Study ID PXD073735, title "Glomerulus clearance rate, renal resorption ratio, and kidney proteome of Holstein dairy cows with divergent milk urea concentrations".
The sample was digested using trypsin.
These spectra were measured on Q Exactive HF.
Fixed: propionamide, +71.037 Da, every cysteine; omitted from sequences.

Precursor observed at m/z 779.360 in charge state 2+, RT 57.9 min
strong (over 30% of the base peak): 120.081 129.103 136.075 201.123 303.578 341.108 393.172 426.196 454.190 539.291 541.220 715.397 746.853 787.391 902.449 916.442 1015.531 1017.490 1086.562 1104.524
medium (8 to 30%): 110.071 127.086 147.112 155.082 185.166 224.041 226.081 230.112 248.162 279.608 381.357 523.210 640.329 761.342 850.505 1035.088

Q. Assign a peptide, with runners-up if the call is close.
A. (-17.03)-QNDISTEFTYQTK (0.99)

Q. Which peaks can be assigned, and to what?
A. imm. F at 120.081, y1-18 at 129.103, imm. Y at 136.075, y1 at 147.112, int IS at 201.123, b2 at 226.081, int QT at 230.112, y2 at 248.162, b3 at 341.108, a4 at 426.196, b4 at 454.190, b5-18 at 523.210, y4 at 539.291, b5 at 541.220, y5 at 640.329, y6 at 787.391, y7 at 916.442, y8 at 1017.490, y9 at 1104.524

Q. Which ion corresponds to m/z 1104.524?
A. The m/z 1104.524 peak is y9, meaning the last 9 residues (STEFTYQTK), charge 1+.

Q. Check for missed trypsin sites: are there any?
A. None.

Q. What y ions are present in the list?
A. y1, y2, y4, y5, y6, y7, y8 and y9.

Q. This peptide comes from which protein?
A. Ribokinase (RBKS, A0AAA9S900), residues 143 to 155.